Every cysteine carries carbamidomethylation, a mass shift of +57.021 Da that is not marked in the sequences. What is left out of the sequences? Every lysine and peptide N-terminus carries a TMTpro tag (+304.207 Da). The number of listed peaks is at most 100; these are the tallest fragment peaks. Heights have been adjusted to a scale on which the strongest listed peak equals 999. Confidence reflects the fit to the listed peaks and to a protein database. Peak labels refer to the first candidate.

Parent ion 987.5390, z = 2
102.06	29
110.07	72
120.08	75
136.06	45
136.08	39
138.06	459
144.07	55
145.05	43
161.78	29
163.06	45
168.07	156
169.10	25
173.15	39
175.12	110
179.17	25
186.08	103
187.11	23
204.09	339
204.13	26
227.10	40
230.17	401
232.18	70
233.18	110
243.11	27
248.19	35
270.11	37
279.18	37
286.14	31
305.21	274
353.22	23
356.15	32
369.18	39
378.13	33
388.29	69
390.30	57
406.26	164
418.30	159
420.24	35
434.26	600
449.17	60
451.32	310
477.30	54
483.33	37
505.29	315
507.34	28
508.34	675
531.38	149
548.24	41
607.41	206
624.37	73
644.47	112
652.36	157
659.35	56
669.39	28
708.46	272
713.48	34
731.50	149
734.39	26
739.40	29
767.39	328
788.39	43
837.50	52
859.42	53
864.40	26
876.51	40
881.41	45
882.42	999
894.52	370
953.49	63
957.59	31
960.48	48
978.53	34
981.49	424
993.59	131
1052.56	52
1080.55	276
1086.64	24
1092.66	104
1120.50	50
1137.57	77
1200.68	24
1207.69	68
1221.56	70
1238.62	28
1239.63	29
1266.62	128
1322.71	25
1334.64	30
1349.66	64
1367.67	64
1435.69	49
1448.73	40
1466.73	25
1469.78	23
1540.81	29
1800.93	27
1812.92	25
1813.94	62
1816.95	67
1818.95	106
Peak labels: {"102.06": "imm(E)", "120.08": "imm(F)", "286.14": "VGE internal", "305.21": "intact tag", "378.13": "FDD internal", "406.26": "a1", "434.26": "b1", "449.17": "AFDD internal", "451.32": "y1", "477.30": "a2", "505.29": "b2", "508.34": "y2", "607.41": "y3", "624.37": "a3", "652.36": "b3", "708.46": "y4", "767.39": "b4", "837.50": "y5", "864.40": "b5-18", "876.51": "y6-18", "882.42": "b5", "894.52": "y6", "953.49": "a6", "978.53": "p-18^2", "981.49": "b6", "993.59": "y7", "1052.56": "a7", "1080.55": "b7", "1092.66": "y8", "1137.57": "b8", "1207.69": "y9", "1238.62": "a9", "1239.63": "a9 iso1", "1266.62": "b9", "1322.71": "y10", "1349.66": "b10-18", "1367.67": "b10", "1448.73": "b11-18", "1466.73": "b11", "1469.78": "y11", "1540.81": "y12"}
Proposed sequence: EAFDDVVGETVGK
ID confidence: very high
Other contenders: none close
Modifications: only the fixed ones | Formula: C75[13C]14H142N16[15N]4O29 | Calculated monoisotopic mass: 1973.0603 Da | From protein: Microtubule-associated protein 4 (MAP4, P27816) | Position in protein: 32-44 | Observed mass: 1973.063 Da

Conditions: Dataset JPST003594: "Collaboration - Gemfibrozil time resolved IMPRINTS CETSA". The sample originates from Homo sapiens. Protein cleavage by trypsin. Fragmentation by HCD; spectra measured on Q Exactive.